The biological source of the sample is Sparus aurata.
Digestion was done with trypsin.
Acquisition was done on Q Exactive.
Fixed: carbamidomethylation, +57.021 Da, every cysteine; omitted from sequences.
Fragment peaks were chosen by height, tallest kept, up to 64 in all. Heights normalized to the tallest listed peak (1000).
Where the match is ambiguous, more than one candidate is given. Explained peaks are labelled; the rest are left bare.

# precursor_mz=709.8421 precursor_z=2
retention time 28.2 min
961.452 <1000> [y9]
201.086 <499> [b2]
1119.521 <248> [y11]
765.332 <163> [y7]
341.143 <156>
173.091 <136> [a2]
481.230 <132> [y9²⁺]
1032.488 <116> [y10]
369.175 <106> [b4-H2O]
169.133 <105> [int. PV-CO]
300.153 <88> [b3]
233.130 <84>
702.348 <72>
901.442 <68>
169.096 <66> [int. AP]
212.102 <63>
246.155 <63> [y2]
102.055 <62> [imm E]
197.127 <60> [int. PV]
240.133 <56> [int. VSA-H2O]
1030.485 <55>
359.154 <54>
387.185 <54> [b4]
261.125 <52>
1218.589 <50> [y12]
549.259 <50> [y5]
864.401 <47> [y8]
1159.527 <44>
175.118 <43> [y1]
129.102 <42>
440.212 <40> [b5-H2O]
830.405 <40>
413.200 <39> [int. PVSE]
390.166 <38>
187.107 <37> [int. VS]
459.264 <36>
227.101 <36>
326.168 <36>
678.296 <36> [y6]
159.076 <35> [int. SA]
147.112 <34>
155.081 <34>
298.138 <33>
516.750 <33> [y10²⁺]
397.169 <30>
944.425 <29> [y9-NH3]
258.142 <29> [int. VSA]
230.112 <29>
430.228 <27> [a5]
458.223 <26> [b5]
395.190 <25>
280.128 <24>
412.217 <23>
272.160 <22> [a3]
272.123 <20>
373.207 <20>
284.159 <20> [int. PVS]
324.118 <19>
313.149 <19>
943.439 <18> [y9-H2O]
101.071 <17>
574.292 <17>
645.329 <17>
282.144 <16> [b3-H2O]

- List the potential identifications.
  AEVSAPVSESSEAR (prob. 99%)

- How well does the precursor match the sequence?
  The error is +0.8 ppm, given a calculated m/z of 709.8415.

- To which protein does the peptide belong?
  ADP-ribosylation factor GTPase-activating protein 2 (ARFGAP2, A0A671XEL3), residues 437 to 450.

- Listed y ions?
  y1, y2, y5, y6, y7, y8, y9, y10, y11 and y12.